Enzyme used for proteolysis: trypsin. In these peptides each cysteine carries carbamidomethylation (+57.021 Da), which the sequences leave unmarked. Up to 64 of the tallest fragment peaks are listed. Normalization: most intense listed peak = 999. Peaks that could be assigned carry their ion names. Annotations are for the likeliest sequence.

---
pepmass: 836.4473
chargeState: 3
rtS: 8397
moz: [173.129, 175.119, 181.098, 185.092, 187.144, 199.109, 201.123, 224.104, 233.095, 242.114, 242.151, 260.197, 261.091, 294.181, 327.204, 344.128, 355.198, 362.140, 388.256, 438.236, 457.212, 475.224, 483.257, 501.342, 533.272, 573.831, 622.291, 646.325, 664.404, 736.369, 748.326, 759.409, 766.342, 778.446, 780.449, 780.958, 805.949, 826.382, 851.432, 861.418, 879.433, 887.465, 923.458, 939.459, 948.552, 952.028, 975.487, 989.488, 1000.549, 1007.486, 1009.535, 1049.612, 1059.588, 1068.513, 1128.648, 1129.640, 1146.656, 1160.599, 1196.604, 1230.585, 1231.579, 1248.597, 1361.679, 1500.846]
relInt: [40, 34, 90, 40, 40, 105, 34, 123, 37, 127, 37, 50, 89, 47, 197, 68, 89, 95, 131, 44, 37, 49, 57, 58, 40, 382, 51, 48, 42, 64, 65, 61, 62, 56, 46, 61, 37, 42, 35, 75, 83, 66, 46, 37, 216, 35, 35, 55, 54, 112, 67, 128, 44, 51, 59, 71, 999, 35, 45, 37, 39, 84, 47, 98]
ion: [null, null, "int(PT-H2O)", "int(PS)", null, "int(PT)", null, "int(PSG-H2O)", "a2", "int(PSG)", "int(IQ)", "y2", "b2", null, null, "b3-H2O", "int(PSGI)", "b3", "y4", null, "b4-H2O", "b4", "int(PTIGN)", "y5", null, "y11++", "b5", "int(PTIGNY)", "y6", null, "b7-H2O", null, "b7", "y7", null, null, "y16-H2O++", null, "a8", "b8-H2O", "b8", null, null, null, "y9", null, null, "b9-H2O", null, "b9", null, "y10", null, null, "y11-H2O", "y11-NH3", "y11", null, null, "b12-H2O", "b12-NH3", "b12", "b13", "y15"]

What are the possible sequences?
METLFSGIQPSGIPTIGNYIGALK [99%]